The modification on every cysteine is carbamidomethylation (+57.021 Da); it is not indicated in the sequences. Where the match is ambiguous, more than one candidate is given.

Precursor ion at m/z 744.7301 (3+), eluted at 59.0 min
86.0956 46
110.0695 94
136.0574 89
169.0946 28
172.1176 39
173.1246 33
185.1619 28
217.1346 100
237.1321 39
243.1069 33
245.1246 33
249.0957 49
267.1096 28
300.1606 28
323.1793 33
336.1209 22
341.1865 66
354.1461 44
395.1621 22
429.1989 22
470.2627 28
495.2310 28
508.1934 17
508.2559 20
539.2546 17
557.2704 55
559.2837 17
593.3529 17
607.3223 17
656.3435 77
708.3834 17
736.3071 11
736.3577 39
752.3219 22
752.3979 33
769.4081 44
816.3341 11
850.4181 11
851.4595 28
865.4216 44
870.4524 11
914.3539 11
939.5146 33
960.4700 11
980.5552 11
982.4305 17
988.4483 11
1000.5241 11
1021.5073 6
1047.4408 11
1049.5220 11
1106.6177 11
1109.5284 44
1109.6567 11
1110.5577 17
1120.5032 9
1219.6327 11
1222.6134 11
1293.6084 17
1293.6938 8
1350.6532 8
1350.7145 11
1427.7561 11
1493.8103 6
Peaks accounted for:
ion	m/z
Imm-L/I	86.0956
Imm-H	110.0695
a2	217.1346
internal HV	237.1321
b2	245.1246
internal EH-H2O	249.0957
internal EH	267.1096
y3-H2O	323.1793
y3	341.1865
internal EQH	395.1621
y9²⁺	470.2627
y5-H2O	539.2546
y5	557.2704
y6	656.3435
b6	752.3979
y7	769.4081
b7	851.4595
y9	939.5146
y11-NH3	1106.6177
b9	1109.5284
b10	1222.6134
b11	1293.6084
b12	1350.6532
Possible identities: {"MLLEQHVEELAGIIVSEHGK": "high"}
Bonds covered: 11 of 19
Observed mass: 2231.168 Da

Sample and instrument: Protease: trypsin.